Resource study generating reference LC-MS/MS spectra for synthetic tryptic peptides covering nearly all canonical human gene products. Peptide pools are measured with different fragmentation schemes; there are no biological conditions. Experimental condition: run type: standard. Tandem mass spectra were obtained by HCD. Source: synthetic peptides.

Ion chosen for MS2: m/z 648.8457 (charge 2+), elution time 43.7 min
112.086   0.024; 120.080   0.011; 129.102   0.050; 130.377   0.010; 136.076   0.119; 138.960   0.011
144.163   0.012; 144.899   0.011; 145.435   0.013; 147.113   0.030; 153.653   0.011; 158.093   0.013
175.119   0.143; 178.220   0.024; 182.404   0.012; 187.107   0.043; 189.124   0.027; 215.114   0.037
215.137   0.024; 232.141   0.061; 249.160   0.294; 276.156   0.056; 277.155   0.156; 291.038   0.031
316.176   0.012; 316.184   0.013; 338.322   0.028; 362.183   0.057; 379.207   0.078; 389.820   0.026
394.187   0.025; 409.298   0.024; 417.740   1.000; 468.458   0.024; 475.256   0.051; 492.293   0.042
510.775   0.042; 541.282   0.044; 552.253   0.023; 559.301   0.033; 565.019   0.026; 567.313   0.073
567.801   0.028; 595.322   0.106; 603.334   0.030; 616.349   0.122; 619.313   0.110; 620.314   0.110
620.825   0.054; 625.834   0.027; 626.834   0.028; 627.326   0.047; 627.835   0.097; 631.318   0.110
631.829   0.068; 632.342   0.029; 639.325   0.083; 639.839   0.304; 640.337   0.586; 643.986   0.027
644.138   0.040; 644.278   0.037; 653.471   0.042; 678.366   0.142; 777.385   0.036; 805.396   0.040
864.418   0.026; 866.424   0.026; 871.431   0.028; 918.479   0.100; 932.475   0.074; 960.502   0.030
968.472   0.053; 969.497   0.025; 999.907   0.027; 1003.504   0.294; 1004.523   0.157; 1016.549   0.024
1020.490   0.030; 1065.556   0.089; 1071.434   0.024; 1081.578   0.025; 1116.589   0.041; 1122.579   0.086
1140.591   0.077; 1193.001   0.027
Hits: {"YLADRWLFGR": "99%"}
PTMs: none
Elemental formula: C62H89N17O14
Precursor error: -0.5 ppm
Explained intensity: 63%
Cleavages seen: 9 of 9
Neutral mass: 1295.677 Da
Interpreted peaks: 175.119 y_1 +R | 232.141 y_2 +G | 379.207 y_3 +F | 492.293 y_4 +L | 678.366 y_5 +W | 417.740 y_6^2 +R | 475.256 y_7^2 +D | 510.775 y_8^2 +A | 567.313 y_9^2 +L | 277.155 b_2 +YL | 619.313 b_5 +ADR | 805.396 b_6 +W | 918.479 b_7 +L | 1065.556 b_8 +F | 1122.579 b_9 +G | 158.093 y_1-17 | 215.114 y_2-17 | 362.183 y_3-17 | 932.475 y_7-17 | 1003.504 y_8-17 | 1116.589 y_9-17 | 249.160 a_2 | 639.839 precursor-18^2 | 640.337 precursor-17^2 | 112.086 R-17 immonium | 120.080 F immonium | 136.076 Y immonium